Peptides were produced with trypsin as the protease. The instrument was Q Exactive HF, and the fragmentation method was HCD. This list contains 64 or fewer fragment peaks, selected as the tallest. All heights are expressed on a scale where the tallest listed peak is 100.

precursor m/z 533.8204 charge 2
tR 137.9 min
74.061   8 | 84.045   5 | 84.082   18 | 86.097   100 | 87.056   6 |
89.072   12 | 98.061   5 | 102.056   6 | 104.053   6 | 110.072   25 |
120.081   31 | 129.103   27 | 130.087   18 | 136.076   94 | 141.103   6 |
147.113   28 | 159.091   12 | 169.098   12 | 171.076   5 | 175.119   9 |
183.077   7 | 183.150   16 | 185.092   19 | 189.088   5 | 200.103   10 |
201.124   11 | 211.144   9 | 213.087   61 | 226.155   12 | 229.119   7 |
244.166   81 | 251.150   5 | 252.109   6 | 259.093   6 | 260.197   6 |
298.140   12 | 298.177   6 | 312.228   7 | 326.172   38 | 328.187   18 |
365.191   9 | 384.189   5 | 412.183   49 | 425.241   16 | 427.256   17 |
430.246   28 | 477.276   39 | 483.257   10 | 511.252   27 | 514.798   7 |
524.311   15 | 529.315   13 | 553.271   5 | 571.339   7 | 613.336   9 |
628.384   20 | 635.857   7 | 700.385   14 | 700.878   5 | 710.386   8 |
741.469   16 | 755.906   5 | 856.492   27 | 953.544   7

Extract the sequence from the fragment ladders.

The 2+ precursor at m/z 533.8204 corresponds to a neutral mass of 1065.626 Da.

Reading the y ions from the C-terminus, with water plus a proton (19.018) as the start:
y1 147.113: +128.095 = K
y2 244.166: +97.053 = P
y3 430.246: +186.080 = W
y4 529.315: +99.069 = V
y5 628.384: +99.069 = V
y6 741.469: +113.085 = L/I
y7 856.492: +115.023 = D
y8 953.544: +97.052 = P
Delta mass, final y ion to intact peptide (MH+): 113.09 = L/I

b series, read from the N-terminus, starting from a proton (1.007):
b2 211.144: +210.137 = a gap that may be L/I + P (this step gives no order)
b3 326.172: +115.028 = D

LPDIVVWPK matches; calculated mass 1065.622 Da. The ladders do not distinguish L from I.

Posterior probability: 0.99
Peak annotations:
immonium K-NH3: 84.082
immonium L/I: 86.097
y1-H2O: 129.103
y1-NH3: 130.087
y1: 147.113
immonium W: 159.091
a2: 183.150
internal PD-CO: 185.092
internal DI-CO: 201.124
b2: 211.144
internal PD: 213.087
y2-H2O: 226.155
internal DI: 229.119
y2: 244.166
a3: 298.177
internal IVV: 312.228
b3: 326.172
internal DIV: 328.187
internal PDIV: 425.241
internal DIVV: 427.256
y3: 430.246
y8++: 477.276
internal PDIVV: 524.311
y4: 529.315
y5: 628.384
internal PDIVVW: 710.386
y6: 741.469
y7: 856.492
y8: 953.544